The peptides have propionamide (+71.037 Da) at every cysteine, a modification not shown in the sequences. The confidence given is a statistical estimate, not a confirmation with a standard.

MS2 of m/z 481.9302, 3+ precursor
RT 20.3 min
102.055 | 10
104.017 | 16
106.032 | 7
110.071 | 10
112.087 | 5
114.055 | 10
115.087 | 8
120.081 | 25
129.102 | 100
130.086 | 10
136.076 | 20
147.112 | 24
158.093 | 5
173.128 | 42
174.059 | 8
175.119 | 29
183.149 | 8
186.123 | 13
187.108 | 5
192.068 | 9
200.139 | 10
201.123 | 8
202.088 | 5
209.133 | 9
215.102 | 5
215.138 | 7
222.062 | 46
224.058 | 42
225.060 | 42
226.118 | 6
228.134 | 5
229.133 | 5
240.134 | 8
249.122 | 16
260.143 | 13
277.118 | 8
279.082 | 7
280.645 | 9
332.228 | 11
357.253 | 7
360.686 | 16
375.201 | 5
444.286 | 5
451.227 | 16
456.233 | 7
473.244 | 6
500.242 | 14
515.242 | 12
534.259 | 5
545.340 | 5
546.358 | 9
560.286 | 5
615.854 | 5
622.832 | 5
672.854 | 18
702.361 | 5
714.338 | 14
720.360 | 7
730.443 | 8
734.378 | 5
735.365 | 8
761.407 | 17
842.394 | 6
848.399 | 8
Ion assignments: y1 147.112, y3 332.228, y5 546.358, y7 730.443, y12²⁺ 672.854, b2 215.102, b6 714.338, b9²⁺ 500.242, y1-H2O 129.102, y1-NH3 130.086, a2 187.108, imm(E) 102.055, imm(R-NH3) 112.087
Ranking:
#1 VDVREDPSTLGKK: probable
Chemical formula: C61H106N18O22; Theoretical neutral mass: 1442.7729 Da; Precursor error: -2.9 ppm; Matched intensity: 28%; Cleavages seen: 7 of 12; Source protein: Proliferation marker protein Ki-67 (Mki67, E9PVX6); Protein's organism: Mus musculus; Neutral mass: 1442.769 Da; Stretches of unproven order: V3-D6, P7-S8, G11-K12

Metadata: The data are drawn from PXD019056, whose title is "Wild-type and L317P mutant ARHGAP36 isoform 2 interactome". The specimen is from Mus musculus. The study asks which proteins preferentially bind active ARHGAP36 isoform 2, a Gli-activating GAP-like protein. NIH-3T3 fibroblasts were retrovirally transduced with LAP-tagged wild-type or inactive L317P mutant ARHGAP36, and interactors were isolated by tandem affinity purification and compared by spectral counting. Recorded for this sample: strain: NIH-3T3; material: fibroblast cells; treatment: retroviral transduction of ARHGAP36-LAP; time: 24 hours after transduction; medium: DMEM with 10% calf serum; extract: LAP tandem affinity purification (anti-GFP and S-protein beads), on-bead digest. The digestion used trypsin.